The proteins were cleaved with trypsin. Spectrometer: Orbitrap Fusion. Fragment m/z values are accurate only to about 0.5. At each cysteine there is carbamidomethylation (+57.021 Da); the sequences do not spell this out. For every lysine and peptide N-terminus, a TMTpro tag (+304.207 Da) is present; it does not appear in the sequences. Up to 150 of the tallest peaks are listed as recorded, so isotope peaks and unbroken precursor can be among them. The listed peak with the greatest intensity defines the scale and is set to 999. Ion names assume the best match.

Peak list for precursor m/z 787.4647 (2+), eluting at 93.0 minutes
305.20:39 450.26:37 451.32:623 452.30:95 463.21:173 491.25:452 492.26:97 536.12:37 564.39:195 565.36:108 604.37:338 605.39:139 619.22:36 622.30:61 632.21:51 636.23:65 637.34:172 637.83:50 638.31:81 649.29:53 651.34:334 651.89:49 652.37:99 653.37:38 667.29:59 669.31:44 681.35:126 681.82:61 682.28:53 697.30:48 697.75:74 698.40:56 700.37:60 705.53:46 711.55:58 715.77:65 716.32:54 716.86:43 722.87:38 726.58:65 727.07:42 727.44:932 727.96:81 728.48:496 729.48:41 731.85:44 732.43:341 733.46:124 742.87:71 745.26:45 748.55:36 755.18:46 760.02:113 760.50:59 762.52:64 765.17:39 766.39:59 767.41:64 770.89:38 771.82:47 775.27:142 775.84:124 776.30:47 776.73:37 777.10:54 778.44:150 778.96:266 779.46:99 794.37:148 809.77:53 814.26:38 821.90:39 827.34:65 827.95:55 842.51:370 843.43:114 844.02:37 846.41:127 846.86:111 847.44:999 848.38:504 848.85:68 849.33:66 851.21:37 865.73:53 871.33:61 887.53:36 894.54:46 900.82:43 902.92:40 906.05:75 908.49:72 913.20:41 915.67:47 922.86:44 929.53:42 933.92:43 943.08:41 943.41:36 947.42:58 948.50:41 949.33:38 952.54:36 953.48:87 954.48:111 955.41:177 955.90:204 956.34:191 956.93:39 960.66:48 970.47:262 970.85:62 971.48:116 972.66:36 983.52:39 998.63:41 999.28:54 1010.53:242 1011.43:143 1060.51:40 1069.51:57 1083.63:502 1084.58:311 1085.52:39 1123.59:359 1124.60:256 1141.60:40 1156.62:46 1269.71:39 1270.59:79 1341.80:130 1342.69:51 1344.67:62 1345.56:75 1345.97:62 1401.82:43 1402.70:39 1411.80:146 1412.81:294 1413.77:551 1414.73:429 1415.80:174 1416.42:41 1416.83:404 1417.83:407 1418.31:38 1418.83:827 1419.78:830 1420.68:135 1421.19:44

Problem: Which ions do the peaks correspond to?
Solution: 451.32 = y1; 564.39 = y2; 727.44 = y3; 842.51 = y4; 970.47 = y5; 1083.63 = y6; 491.25 = b1; 604.37 = b2; 732.43 = b3; 847.44 = b4; 1010.53 = b5; 1123.59 = b6; 952.54 = y5-H2O; 953.48 = y5-NH3; 463.21 = a1; 778.44 = precursor-H2O^2; 452.30 = y1 iso1; 492.26 = b1 iso1; 605.39 = b2 iso1; 733.46 = b3 iso1; 843.43 = y4 iso1; 848.38 = b4 iso1; 1011.43 = b5 iso1; 1084.58 = y6 iso1; 1124.60 = b6 iso1

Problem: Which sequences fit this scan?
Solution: WLQDYLK, high, 99%